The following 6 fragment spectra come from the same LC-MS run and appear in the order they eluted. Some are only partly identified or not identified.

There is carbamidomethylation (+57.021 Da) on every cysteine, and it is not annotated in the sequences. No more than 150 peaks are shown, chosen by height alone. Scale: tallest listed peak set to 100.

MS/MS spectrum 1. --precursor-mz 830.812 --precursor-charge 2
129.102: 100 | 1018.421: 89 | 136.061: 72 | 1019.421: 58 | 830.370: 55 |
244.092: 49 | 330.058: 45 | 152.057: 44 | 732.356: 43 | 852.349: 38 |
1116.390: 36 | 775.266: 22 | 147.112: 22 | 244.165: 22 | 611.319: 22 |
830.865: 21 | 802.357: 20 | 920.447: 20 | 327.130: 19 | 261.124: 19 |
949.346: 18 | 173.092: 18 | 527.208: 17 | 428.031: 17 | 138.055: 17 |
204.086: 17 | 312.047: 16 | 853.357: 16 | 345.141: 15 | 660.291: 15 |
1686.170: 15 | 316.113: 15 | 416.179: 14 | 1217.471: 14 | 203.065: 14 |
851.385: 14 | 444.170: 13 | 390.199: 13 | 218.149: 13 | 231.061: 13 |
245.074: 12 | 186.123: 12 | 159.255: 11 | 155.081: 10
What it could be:
1. AEDGATPS(+79.97)PSNET(+79.97)PK, probability 80%
2. AEDGATPS(+79.97)PS(+79.97)NETPK, probability 5%
The site of the modification is ambiguous.
Organism: Macaca mulatta; Precursor neutral mass: 1659.609 Da
Matched peaks (best match): y1 147.112 | y2 244.165 | y7 852.349 | y9 1116.390 | b3 316.113 | b5 444.170 | y1-H2O 129.102 | y9-H3PO4 1018.421 | b6-H2O 527.208 | a2 173.092 | a5 416.179 | internal DGA 244.092 | internal DGAT 345.141 | y7 iso1 853.357 | y9-H3PO4 iso1 1019.421

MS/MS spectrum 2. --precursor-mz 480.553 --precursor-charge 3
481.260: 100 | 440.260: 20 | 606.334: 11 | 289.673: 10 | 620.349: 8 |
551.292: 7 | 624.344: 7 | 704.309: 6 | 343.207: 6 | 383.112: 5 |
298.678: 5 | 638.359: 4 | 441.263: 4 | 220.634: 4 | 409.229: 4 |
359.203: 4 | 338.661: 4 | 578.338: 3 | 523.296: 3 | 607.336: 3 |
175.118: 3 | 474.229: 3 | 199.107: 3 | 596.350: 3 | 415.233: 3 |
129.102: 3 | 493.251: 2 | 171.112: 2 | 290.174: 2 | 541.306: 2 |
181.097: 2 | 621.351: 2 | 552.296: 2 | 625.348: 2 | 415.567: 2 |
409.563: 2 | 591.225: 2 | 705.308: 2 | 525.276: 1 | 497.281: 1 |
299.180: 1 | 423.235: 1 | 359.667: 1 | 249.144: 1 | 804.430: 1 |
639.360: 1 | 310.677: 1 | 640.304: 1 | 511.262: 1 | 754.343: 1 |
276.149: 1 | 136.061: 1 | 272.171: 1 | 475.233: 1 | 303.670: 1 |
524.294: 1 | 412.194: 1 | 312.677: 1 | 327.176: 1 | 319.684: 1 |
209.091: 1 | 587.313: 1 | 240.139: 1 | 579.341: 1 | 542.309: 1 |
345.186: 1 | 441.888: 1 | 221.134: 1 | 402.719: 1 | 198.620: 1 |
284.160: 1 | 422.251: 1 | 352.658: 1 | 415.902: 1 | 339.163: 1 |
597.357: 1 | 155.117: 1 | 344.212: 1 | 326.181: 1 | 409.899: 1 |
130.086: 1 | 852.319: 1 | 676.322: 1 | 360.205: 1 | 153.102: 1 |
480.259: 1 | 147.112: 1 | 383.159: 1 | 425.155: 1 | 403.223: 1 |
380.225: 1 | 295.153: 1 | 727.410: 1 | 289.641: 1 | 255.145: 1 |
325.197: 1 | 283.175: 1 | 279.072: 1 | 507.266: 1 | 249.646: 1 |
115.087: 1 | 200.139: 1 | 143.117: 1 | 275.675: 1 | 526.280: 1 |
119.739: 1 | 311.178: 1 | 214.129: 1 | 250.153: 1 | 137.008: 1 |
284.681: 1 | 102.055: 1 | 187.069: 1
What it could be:
1. S(+79.97)RTPSLPT(+79.97)PPAR, probability 45%
2. SRT(+79.97)PSLPT(+79.97)PPAR, probability 30%
3. SRTPS(+79.97)LPT(+79.97)PPAR, probability 5%
4. S(+79.97)RTPS(+79.97)LPTPPAR, probability 5%
The site of the modification is ambiguous.
Organism: Macaca mulatta; Precursor neutral mass: 1438.637 Da
Matched peaks (best match): y1 175.118 | y3 343.207 | y4 440.260 | y4(2+) 220.634 | y6(2+) 359.667 | b3 425.155 | y3-H2O 325.197 | y3-NH3 326.181 | y4-H2O 422.251 | y4-NH3 423.235 | y5-H3PO4 523.296 | y6-H3PO4 620.349 | y6-H3PO4(2+) 310.677 | b3-H3PO4 327.176 | b5-H3PO4 511.262 | b5-H2O 591.225 | b6-H3PO4 624.344 | b6-H2O 704.309 | b6-H3PO4(2+) 312.677 | b6-H2O(2+) 352.658 | y4(2+) iso1 221.134 | y6-H3PO4(2+) iso1 311.178 | y3 iso1 344.212 | y4 iso1 441.263 | y5-H3PO4 iso1 524.294 | y6-H3PO4 iso1 621.351 | b6-H3PO4 iso1 625.348 | b6-H2O iso1 705.308

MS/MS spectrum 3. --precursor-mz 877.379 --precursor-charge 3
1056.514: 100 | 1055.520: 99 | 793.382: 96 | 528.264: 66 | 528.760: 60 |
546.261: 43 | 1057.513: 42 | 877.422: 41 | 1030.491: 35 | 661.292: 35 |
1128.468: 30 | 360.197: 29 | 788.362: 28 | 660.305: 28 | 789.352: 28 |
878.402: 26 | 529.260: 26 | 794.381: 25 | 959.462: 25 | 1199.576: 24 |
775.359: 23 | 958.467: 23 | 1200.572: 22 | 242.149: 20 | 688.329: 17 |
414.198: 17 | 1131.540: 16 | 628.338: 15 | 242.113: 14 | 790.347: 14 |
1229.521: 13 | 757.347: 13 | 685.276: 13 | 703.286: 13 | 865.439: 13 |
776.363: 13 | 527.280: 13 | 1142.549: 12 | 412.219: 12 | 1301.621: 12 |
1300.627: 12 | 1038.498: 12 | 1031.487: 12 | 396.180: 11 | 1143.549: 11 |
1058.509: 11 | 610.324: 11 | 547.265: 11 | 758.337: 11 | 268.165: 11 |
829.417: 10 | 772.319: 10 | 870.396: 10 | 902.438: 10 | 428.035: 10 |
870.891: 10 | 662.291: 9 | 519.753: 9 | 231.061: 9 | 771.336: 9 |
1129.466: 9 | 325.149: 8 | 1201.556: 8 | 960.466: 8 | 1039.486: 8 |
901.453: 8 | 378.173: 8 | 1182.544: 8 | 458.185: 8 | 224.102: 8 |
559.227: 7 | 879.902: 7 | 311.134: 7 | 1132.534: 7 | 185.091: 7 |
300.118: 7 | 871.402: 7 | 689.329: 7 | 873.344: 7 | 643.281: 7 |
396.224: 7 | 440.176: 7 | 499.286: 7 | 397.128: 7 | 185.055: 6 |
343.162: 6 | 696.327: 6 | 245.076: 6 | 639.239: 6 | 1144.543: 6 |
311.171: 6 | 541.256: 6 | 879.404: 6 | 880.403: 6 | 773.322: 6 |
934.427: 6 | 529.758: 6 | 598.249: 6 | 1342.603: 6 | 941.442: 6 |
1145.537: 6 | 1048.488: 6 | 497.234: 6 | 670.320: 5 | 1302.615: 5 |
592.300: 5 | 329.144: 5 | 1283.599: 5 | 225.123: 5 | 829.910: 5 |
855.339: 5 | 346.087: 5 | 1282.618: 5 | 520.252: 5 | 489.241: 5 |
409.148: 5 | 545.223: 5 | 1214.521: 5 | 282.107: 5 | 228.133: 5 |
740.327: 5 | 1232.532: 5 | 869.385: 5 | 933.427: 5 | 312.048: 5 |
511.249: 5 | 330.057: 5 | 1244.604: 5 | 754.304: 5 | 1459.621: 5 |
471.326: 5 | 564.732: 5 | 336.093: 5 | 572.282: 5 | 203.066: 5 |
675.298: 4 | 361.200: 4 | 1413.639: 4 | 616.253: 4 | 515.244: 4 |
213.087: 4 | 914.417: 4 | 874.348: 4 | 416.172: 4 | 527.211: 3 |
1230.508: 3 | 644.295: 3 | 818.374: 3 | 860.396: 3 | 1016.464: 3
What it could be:
1. LQS(+79.97)TEFSPSGSETGSPGLQNGEGQR, probability 75%
2. LQST(+79.97)EFSPSGSETGSPGLQNGEGQR, probability 5%
3. LQSTEFS(+79.97)PSGSETGSPGLQNGEGQR, probability 5%
The site of the modification is ambiguous.
Organism: Macaca mulatta; Precursor neutral mass: 2629.115 Da
Matched peaks (best match): y3 360.197 | y4 489.241 | y5 546.261 | y6 660.305 | y7 788.362 | y8 901.453 | y9 958.467 | y10 1055.520 | y10(2+) 528.264 | y11 1142.549 | y12 1199.576 | y13 1300.627 | b2 242.149 | b3 409.148 | b5 639.239 | b7 873.344 | y6-NH3 643.281 | y7-NH3 771.336 | y9-NH3 941.442 | y10-NH3 1038.498 | y10-NH3(2+) 519.753 | y12-NH3 1182.544 | y13-H2O 1282.618 | y13-NH3 1283.599 | y18-H2O(2+) 870.396 | b2-NH3 225.123 | b3-H3PO4 311.171 | b4-H3PO4 412.219 | b5-H3PO4 541.256 | b6-H3PO4 688.329 | b7-H3PO4 775.359 | b10-H3PO4 1016.464 | b12-H3PO4 1232.532 | internal SP 185.091 | internal PSG-H2O 224.102 | internal PSG 242.113 | internal PGL 268.165 | internal SPSG 329.144 | internal TGSP 343.162 | internal PGLQ 396.224 | internal PSGSE 458.185 | y3 iso1 361.200 | y10-NH3(2+) iso1 520.252 | y5 iso1 547.265 | b6-H3PO4 iso1 689.329 | b7-H3PO4 iso1 776.363 | y18-H2O(2+) iso1 870.891 | b7 iso1 874.348 | y9 iso1 959.462 | y9 iso2 960.466 | y11 iso1 1143.549 | y11 iso2 1144.543 | y11 iso3 1145.537 | y12 iso1 1200.572 | y13 iso1 1301.621 | y13 iso2 1302.615

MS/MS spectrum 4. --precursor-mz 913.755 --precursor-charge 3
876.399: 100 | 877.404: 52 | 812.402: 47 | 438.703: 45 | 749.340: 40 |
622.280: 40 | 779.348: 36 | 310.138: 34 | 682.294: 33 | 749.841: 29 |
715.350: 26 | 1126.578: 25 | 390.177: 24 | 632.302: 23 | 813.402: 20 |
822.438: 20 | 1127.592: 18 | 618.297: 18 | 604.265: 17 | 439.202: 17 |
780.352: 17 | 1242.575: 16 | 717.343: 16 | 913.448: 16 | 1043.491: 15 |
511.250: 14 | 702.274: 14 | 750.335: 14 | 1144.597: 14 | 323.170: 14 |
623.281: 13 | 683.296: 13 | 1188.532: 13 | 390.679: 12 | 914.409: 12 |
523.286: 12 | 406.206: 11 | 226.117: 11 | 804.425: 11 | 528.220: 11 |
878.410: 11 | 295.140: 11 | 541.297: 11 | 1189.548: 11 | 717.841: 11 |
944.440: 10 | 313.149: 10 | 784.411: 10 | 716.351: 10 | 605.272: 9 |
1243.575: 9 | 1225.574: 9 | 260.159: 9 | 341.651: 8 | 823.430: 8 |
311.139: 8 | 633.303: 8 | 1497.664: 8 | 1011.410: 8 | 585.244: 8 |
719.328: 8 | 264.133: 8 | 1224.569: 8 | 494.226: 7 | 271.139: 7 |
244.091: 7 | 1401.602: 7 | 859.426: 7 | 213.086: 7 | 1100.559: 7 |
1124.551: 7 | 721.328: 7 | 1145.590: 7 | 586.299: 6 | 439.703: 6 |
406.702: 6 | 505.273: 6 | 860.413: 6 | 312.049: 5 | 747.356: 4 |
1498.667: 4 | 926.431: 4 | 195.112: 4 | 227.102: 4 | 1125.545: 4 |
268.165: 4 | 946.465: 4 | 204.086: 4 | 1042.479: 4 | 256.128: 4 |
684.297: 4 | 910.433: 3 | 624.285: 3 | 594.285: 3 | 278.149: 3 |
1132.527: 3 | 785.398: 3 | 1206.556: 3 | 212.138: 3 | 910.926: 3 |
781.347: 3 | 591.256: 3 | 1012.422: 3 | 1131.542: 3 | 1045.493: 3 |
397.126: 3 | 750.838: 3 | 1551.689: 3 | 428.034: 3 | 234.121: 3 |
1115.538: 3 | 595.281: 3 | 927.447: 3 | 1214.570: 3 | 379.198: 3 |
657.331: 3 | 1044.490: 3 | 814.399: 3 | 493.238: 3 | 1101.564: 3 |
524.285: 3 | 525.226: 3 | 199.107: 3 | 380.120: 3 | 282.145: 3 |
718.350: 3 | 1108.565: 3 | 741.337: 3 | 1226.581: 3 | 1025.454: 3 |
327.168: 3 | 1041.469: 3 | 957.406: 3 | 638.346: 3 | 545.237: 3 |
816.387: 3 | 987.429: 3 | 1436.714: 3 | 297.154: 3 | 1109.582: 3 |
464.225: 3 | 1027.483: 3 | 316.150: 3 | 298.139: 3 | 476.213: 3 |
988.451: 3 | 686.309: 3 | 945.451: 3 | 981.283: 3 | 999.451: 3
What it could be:
1. ATLGPTPTT(+79.97)PPQPPDPSQPPPGPM(+15.99)QH, probability 65%
2. ATLGPTPT(+79.97)TPPQPPDPSQPPPGPM(+15.99)QH, probability 20%
The site of the modification is ambiguous.
Precursor neutral mass: 2738.243 Da
Matched peaks (best match): y4 528.220 | y5 585.244 | y6 682.294 | y6(2+) 341.651 | y7 779.348 | y7(2+) 390.177 | y8 876.399 | y8(2+) 438.703 | y11 1188.532 | y14 1497.664 | y14(2+) 749.340 | y17(2+) 910.433 | b6 541.297 | b7 638.346 | b12 1242.575 | b15 1551.689 | y4-CH4SO 464.225 | y6-CH4SO 618.297 | y7-CH4SO 715.350 | y8-CH4SO 812.402 | y8-CH4SO(2+) 406.702 | y9-NH3 987.429 | y9-NH3(2+) 494.226 | y11-CH4SO 1124.551 | y14-CH4SO(2+) 717.343 | b3-H2O 268.165 | b6-H2O 523.286 | b9-H3PO4 822.438 | b10-H2O 999.451 | b12-H3PO4 1144.597 | b12-H2O 1224.569 | a12 1214.570 | internal PP 195.112 | internal PT 199.107 | internal PD 213.086 | internal PQ 226.117 | internal GPT 256.128 | internal PSQ-H2O 295.140 | internal PPD 310.138 | internal PSQ 313.149 | internal PPQ 323.170 | internal PTT(+79.97) 380.120 | internal PDPSQ 525.226 | internal PPDPSQ 622.280 | internal PPQPPD 632.302 | internal PPD iso1 311.139 | y7(2+) iso1 390.679 | y8(2+) iso1 439.202 | y8(2+) iso2 439.703 | b6-H2O iso1 524.285 | internal PPDPSQ iso1 623.281 | internal PPDPSQ iso2 624.285 | internal PPQPPD iso1 633.303 | y6 iso1 683.296 | y6 iso2 684.297 | y7-CH4SO iso1 716.351 | y14-CH4SO(2+) iso1 717.841 | y14(2+) iso1 749.841 | y7 iso1 780.352 | y8-CH4SO iso1 813.402 | y8-CH4SO iso2 814.399 | y8 iso1 877.404 | y8 iso2 878.410 | y11-CH4SO iso1 1125.545 | b12-H2O iso1 1225.574 | b12-H2O iso2 1226.581 | b12 iso1 1243.575 | y14 iso1 1498.667

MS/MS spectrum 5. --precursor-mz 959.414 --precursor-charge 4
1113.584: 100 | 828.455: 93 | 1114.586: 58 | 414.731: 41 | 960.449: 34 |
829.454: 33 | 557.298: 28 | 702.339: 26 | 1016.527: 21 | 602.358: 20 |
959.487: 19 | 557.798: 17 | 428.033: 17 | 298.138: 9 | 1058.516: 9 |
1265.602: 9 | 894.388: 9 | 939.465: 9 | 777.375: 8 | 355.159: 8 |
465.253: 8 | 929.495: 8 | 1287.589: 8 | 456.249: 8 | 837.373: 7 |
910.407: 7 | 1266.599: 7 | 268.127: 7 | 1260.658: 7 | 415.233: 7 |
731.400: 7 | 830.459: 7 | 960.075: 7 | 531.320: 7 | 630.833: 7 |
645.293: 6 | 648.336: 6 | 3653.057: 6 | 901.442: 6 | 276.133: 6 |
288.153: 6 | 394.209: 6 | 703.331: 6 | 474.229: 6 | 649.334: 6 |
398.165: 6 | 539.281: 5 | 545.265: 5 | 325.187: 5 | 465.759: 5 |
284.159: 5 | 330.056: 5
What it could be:
1. GFADS(+79.97)LEQTNHEKDSESSNDDTSFPSTPEAIKDR, probability 20%
2. GFADSLEQTNHEKDSESS(+79.97)NDDTSFPSTPEAIKDR, probability 15%
3. GFADSLEQTNHEKDS(+79.97)ESSNDDTSFPSTPEAIKDR, probability 15%
4. GFADSLEQTNHEKDSES(+79.97)SNDDTSFPSTPEAIKDR, probability 15%
The site of the modification is ambiguous.
Precursor neutral mass: 3833.627 Da
Matched peaks (best match): y4 531.320 | y5 602.358 | y6 731.400 | y7 828.455 | y7(2+) 414.731 | y8 929.495 | y8(2+) 465.253 | y9 1016.527 | y10 1113.584 | y10(2+) 557.298 | y11 1260.658 | y11(2+) 630.833 | b3 276.133 | y8-H2O(2+) 456.249 | internal PEA 298.138 | y7(2+) iso1 415.233 | y8(2+) iso1 465.759 | y10(2+) iso1 557.798 | y7 iso1 829.454 | y7 iso2 830.459 | y10 iso1 1114.586

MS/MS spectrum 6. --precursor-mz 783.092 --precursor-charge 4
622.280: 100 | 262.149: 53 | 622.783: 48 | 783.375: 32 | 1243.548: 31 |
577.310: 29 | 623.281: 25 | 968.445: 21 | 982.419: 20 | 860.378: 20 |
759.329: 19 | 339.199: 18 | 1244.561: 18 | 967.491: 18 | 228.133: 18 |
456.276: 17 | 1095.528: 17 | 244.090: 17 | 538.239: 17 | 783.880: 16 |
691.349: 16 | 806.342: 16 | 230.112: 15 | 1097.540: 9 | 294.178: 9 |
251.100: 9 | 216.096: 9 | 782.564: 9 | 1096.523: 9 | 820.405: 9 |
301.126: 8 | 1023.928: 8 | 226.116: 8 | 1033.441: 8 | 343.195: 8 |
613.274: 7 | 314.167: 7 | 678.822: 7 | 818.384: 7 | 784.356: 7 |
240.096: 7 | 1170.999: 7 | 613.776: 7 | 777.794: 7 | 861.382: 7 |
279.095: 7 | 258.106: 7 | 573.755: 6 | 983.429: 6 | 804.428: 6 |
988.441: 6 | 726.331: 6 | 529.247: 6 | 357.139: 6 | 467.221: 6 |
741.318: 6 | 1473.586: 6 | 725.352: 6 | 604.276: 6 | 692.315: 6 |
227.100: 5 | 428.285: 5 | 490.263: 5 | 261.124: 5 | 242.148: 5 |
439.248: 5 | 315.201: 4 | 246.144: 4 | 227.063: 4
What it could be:
1. ASALLFSS(+79.97)DEEDQWNIPASQTHSASDSR, probability 55%
2. ASALLFS(+79.97)SDEEDQWNIPASQTHSASDSR, probability 35%
The site of the modification is ambiguous.
Precursor neutral mass: 3128.339 Da
Matched peaks (best match): y2 262.149 | y6 622.280 | y7 759.329 | y8 860.378 | y9 988.441 | y10(2+) 538.239 | y11(2+) 573.755 | y12 1243.548 | y13(2+) 678.822 | b3 230.112 | b4 343.195 | b5 456.276 | b13 1473.586 | y6-H2O 604.276 | y7-H2O 741.318 | y12-H2O(2+) 613.274 | a4 315.201 | a5 428.285 | internal SQ 216.096 | internal NI 228.133 | internal DQ 244.090 | internal WN 301.126 | y12-H2O(2+) iso1 613.776 | y6 iso1 623.281 | y8 iso1 861.382 | y12 iso1 1244.561

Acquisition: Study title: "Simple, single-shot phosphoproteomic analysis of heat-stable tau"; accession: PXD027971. Species listed for the study: Macaca mulatta and Rattus norvegicus. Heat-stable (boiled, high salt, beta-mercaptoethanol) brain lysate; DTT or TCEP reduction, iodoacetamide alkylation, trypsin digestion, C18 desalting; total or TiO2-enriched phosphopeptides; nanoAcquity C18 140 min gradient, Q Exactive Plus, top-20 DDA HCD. Sample conditions: material: dorsolateral prefrontal cortex; time: 15.5 years of age; age group: young; extract: heat-stable fraction, TiO2 phosphopeptide enrichment. Cleaved with trypsin.